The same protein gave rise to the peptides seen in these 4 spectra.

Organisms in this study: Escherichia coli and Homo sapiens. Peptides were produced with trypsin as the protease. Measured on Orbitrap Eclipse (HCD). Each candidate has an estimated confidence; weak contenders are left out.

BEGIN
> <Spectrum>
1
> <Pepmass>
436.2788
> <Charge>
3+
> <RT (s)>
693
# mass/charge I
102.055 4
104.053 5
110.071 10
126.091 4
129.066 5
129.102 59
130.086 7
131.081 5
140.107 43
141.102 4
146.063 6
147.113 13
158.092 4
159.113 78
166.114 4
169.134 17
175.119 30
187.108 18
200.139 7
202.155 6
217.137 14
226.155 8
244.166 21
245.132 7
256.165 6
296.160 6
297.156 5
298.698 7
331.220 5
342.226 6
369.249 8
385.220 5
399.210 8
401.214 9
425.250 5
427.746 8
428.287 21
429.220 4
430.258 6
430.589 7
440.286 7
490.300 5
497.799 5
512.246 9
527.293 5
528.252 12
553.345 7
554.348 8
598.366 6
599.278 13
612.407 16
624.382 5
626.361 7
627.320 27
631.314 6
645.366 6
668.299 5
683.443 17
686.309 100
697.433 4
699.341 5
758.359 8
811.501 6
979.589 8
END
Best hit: AKKPAGAAK[Propionyl]K[Propionyl]PK
Confidence in the match: very likely
Labelled peaks:
m/z 129.102: y1-H2O
m/z 244.166: y2
m/z 428.287: y3
m/z 683.443: y5
m/z 612.407: y4
m/z 147.113: y1
m/z 554.348: y10++
m/z 979.589: y9
m/z 226.155: y2-H2O
m/z 130.086: y1-NH3
m/z 553.345: b6
m/z 200.139: b2
m/z 811.501: y7
m/z 342.226: y5++
m/z 624.382: b7
m/z 490.300: y9++

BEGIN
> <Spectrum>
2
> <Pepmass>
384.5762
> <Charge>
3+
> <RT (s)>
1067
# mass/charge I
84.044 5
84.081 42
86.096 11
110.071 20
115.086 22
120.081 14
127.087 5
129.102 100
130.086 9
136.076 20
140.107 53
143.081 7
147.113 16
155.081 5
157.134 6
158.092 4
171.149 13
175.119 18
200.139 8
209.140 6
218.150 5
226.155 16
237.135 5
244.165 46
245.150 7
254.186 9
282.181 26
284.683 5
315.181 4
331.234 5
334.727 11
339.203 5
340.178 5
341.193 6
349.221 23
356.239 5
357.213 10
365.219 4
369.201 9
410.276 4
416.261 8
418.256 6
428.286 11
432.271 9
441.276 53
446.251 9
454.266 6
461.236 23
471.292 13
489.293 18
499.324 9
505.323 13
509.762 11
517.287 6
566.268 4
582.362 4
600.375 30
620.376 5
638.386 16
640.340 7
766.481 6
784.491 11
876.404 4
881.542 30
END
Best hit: AAKPK[Propionyl]TAK[Propionyl]PK
Confidence in the match: very likely
Labelled peaks:
m/z 129.102: y1-H2O
m/z 441.276: y7++
m/z 244.165: y2
m/z 84.081: imm. K-NH3
m/z 600.375: y5
m/z 881.542: y7
m/z 115.086: a2
m/z 147.113: y1
m/z 226.155: y2-H2O
m/z 638.386: int(PK[Propionyl]TAK[Propionyl])
m/z 505.323: y8++
m/z 428.286: y3
m/z 784.491: y6
m/z 357.213: int(K[Propionyl]TA)
m/z 432.271: y7-H2O++
m/z 499.324: y4
m/z 130.086: y1-NH3
m/z 143.081: b2
m/z 766.481: y6-H2O
m/z 454.266: int(PK[Propionyl]TA)
m/z 127.087: b3-H2O++
m/z 339.203: int(K[Propionyl]TA-H2O)
m/z 582.362: y5-H2O
m/z 410.276: y3-H2O

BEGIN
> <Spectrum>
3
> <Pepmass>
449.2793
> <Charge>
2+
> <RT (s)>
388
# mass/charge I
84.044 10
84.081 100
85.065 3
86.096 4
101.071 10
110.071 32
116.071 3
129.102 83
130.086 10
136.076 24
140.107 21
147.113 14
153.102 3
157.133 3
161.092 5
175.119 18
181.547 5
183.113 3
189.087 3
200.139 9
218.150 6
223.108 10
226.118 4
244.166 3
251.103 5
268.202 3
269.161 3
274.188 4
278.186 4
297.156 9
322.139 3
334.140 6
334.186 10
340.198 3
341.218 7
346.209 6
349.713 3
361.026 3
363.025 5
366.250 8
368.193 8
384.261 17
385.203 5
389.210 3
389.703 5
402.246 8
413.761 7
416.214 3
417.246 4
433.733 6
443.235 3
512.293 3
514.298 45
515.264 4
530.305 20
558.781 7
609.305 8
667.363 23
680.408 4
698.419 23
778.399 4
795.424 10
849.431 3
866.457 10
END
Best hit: AKK[Propionyl]PAGAAK
Confidence in the match: very likely
Labelled peaks:
m/z 84.081: imm. K-NH3
m/z 129.102: y1-H2O
m/z 514.298: y6
m/z 698.419: y7
m/z 384.261: b3
m/z 147.113: y1
m/z 130.086: y1-NH3
m/z 200.139: b2
m/z 297.156: int(PAGA)
m/z 368.193: int(PAGAA)
m/z 366.250: b3-H2O
m/z 413.761: y8++
m/z 346.209: y4
m/z 218.150: y2
m/z 680.408: b7
m/z 417.246: y5
m/z 226.118: int(PAG)
m/z 183.113: b2-NH3
m/z 349.713: y7++

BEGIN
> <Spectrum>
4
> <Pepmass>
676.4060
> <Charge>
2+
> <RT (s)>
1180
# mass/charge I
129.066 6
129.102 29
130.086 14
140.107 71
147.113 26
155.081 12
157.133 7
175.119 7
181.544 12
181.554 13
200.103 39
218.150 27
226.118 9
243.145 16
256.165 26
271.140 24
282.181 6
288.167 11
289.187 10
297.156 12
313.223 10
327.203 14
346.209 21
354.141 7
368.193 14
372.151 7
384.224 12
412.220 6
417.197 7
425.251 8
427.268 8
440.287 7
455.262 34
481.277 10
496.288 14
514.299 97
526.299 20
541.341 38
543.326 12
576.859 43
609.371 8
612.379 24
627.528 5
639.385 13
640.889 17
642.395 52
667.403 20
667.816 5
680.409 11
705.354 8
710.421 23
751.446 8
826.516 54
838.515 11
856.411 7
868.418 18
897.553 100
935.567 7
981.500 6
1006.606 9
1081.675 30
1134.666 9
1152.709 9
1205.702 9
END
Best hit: AGAAK[Propionyl]AK[Propionyl]KPAGAAK
Confidence in the match: very likely
Labelled peaks:
m/z 897.553: y9
m/z 514.299: y6
m/z 826.516: y8
m/z 642.395: y7
m/z 576.859: y11++
m/z 200.103: b3
m/z 541.341: y10++
m/z 455.262: b5
m/z 1081.675: y10
m/z 129.102: y1-H2O
m/z 218.150: y2
m/z 256.165: int(AK[Propionyl])
m/z 147.113: y1
m/z 271.140: b4
m/z 612.379: y12++
m/z 710.421: b7
m/z 346.209: y4
m/z 526.299: b6
m/z 667.403: prec-H2O++
m/z 640.889: y13++
m/z 243.145: a4
m/z 327.203: int(AAK[Propionyl])
m/z 368.193: int(PAGAA)
m/z 130.086: y1-NH3
m/z 297.156: int(PAGA)
m/z 384.224: int(GAAK[Propionyl])
m/z 838.515: b8
m/z 313.223: int(K[Propionyl]K)
m/z 289.187: y3
m/z 1134.666: b12
m/z 1006.606: b10
m/z 1205.702: b13
m/z 1152.709: y11
m/z 226.118: int(PAG)
m/z 427.268: a5
m/z 935.567: b9
m/z 440.287: int(K[Propionyl]AK[Propionyl])
m/z 129.066: b2

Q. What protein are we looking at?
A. Histone H1.4 (H1-4, P10412, Homo sapiens).

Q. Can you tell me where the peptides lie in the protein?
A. AGAAKAKKPAGAAK (123-136), AKKPAGAAK (128-136), AKKPAGAAKKPK (128-139), AAKPKTAKPK (198-207).

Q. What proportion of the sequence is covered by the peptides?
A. Residues covered: 27; residues in the protein: 219; coverage: 12%.